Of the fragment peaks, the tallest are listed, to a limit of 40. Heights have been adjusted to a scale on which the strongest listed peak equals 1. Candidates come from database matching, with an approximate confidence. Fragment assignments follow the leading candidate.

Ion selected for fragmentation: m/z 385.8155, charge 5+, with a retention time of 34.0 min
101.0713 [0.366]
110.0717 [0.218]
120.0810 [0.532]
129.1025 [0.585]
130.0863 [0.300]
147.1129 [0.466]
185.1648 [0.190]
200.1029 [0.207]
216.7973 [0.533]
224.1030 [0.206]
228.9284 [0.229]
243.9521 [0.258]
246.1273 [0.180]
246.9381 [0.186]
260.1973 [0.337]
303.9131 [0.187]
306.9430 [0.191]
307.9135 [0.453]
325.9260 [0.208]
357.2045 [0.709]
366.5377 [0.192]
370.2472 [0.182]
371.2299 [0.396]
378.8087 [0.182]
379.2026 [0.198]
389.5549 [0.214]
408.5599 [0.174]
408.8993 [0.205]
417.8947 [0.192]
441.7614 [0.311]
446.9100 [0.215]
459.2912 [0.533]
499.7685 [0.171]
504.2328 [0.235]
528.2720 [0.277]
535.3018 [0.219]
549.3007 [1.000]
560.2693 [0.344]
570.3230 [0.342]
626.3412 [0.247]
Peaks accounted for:
| m/z | ion |
|---|---|
| 147.1129 | y1 |
| 260.1973 | y2 |
| 459.2912 | y4 |
| 560.2693 | b4 |
| 499.7685 | b8^2 |
| 549.3007 | b9^2 |
| 366.5377 | b9^3 |
| 626.3412 | b11^2 |
| 417.8947 | b11^3 |
| 446.9100 | b12^3 |
| 129.1025 | y1-H2O |
| 130.0863 | y1-NH3 |
| 370.2472 | y3-H2O |
| 371.2299 | y3-NH3 |
| 570.3230 | y5-NH3 |
| 357.2045 | y7-H2O^2 |
| 200.1029 | int QA |
| 101.0713 | imm Q |
| 110.0717 | imm H |
Peptide: HREHPKVNVPGSQAQLK (99%)
Modified residues: none | Elemental formula: C83H137N29O24 | Theoretical neutral mass: 1924.0391 Da | Precursor mass error: +1.0 ppm | Share of listed intensity explained: 57% | Cleavages seen: 8 of 16 | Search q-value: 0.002 | Protein: Nucleobindin-1 (Nucb1, Q02819) | Residues: 212-228 | Precursor neutral mass: 1924.041 Da

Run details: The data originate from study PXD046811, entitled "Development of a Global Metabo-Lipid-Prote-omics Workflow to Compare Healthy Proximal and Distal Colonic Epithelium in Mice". Species of origin: Mus musculus. Digestion was done with trypsin. The measurements used Q Exactive HF-X as the mass spectrometer and HCD for fragmentation.